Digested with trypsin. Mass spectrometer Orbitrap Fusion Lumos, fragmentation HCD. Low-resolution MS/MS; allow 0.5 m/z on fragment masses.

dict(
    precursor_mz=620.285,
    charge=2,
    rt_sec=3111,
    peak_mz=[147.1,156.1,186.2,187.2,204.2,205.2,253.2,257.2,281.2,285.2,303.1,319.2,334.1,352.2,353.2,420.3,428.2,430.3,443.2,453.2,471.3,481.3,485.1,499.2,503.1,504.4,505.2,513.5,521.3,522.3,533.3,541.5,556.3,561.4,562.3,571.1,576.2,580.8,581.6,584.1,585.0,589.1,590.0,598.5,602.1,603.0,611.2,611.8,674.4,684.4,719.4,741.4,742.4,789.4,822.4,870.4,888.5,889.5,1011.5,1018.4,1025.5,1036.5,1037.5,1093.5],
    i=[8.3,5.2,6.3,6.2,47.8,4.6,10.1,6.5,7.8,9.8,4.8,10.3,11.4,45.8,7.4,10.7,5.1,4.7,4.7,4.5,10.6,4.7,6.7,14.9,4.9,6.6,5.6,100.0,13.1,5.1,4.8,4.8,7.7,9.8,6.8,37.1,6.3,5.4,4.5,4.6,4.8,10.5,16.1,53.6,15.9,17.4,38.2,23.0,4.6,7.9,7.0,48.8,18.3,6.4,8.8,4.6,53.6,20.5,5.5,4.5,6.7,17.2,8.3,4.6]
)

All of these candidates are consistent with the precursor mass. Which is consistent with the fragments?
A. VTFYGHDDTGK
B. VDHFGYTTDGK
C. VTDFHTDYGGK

It's B: VDHFGYTTDGK.

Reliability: confident
Ion assignments: 513.5: y9++; 888.5: y8; 741.4: y7; 204.2: y2; 352.2: b3; 611.2: precursor-H2O++; 571.1: y10++; 889.5: y8 13C; 742.4: y7 13C; 1036.5: b9; 499.2: b4; 521.3: y5; 334.1: b3-H2O; 420.3: y4; 471.3: a4; 319.2: y3; 1037.5: b9 13C; 147.1: y1; 684.4: y6; 556.3: b5; 353.2: b3 13C; 719.4: b6; 1025.5: y9; 186.2: y2-H2O; 522.3: y5 13C; 481.3: b4-H2O; 870.4: y8-H2O; 1093.5: b10; 1018.4: b9-H2O